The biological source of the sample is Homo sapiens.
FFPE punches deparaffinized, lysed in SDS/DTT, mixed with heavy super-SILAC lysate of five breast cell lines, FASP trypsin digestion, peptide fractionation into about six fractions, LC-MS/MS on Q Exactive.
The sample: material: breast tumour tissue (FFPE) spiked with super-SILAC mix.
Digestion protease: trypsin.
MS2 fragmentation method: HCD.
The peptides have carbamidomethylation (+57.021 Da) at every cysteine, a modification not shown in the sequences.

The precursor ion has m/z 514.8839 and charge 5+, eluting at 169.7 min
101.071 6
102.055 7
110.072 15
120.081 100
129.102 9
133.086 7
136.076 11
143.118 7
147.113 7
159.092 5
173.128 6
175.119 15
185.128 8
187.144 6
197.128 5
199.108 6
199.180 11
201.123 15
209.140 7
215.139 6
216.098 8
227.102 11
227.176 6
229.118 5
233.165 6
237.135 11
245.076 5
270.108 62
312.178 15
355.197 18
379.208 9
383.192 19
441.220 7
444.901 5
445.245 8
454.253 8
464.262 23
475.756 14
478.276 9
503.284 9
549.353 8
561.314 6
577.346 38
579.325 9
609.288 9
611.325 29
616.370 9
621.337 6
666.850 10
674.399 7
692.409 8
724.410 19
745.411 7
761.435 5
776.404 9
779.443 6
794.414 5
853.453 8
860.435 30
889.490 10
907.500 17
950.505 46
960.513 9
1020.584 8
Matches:
  LQHVTISQLFAPGDLPELGLEHR, 99%
Modified residues: none
Chemical formula: C116H184N32O34
Theoretical neutral mass: 2569.3653 Da
Mass error: +6.9 ppm
Explained intensity: 72%
Bond coverage: 16 of 22
Source protein: E3 ubiquitin-protein ligase RNF213 (RNF213, Q63HN8)
Species: Homo sapiens
Marked peaks: 120.081 is F immonium | 270.108 is internal PGD | 950.505 is y8 | 611.325 is y5 | 383.192 is internal PGDL | 724.410 is y6 | 355.197 is y9+++ | 907.500 is b8 | 201.123 is internal VT | 312.178 is y2 | 175.119 is y1 | 110.072 is H immonium | 475.756 is y8++ | 237.135 is internal HV | 227.102 is internal PE | 889.490 is b8-H2O | 666.850 is y12++ | 579.325 is b5 | 609.288 is internal PGDLPE | 379.208 is b3 | 478.276 is b4 | 216.098 is internal SQ | 1020.584 is b9 | 692.409 is b6 | 454.253 is b8++ | 853.453 is y7 | 445.245 is b8-H2O++ | 674.399 is b6-H2O | 441.220 is y3 | 209.140 is internal HV-CO | 102.055 is E immonium | 199.108 is internal PE-CO | 187.144 is internal TI-CO | 779.443 is b7 | 215.139 is internal TI | 101.071 is Q immonium | 561.314 is b5-H2O | 173.128 is internal VT-CO | 761.435 is b7-H2O | 197.128 is internal TI-H2O | 444.901 is y12+++ | 229.118 is internal DL